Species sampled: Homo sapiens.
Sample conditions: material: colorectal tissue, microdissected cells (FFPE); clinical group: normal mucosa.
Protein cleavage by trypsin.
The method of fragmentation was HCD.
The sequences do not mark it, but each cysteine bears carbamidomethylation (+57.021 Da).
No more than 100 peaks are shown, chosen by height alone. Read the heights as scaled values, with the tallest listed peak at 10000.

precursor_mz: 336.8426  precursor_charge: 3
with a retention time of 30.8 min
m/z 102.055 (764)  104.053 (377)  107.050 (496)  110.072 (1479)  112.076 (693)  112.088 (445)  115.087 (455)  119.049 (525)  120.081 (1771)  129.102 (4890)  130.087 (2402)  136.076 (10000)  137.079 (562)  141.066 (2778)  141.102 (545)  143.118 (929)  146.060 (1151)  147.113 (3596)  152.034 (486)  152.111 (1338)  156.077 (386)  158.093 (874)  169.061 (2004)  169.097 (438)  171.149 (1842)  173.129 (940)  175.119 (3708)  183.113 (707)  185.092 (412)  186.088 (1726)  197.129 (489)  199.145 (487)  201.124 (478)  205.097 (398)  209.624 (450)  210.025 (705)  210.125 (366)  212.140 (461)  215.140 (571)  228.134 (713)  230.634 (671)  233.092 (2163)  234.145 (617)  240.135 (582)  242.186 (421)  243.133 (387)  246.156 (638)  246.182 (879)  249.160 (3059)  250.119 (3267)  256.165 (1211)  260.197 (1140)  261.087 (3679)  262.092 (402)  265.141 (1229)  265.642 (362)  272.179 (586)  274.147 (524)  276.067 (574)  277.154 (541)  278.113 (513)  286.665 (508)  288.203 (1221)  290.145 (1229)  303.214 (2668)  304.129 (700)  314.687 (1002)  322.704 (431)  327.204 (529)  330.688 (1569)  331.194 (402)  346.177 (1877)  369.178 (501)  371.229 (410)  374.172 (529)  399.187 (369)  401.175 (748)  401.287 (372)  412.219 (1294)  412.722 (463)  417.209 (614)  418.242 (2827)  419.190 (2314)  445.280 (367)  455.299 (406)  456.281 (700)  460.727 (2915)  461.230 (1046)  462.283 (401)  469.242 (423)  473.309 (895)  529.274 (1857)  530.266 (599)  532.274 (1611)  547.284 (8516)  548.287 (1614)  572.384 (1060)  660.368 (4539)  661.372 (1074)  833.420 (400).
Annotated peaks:
* 147.11 = y1 +K
* 303.21 = y2 +R
* 152.11 = y2(2+)
* 418.24 = y3 +D
* 209.62 = y3(2+)
* 547.28 = y4 +E
* 274.15 = y4(2+)
* 660.37 = y5 +L
* 330.69 = y5(2+)
* 412.22 = y6(2+) +Y
* 469.24 = y7(2+) +N
* 186.09 = b2 +AN
* 129.10 = y1-18
* 130.09 = y1-17
* 529.27 = y4-18
* 265.14 = y4-18(2+)
* 460.73 = y7-17(2+)
* 169.06 = b2-17
* 158.09 = a2
* 215.14 = int. LE-28
* 243.13 = int. LE
* 249.16 = int. YL-28
* 250.12 = int. NY-28
* 277.15 = int. YL
* 278.11 = int. NY
* 102.06 = E immonium
* 112.09 = R-17 immonium
* 136.08 = Y immonium
* 137.08 = Y immonium+i
* 265.64 = y4-18(2+)+i
* 412.72 = y6(2+)+i
* 461.23 = y7-17(2+)+i
* 548.29 = y4+i
* 661.37 = y5+i
Best match: ANYLEDRK [0.99]
Chemical formula: C43H69N13O15
Precursor mass error: +2.3 ppm
Intensity explained: 55%
Bonds covered: 7 of 7
Protein: Syntaxin-binding protein 3 (STXBP3, O00186)
Residues: 519-526
Taxon: Homo sapiens
Precursor neutral mass: 1007.506 Da
Residues whose order the peaks leave open: none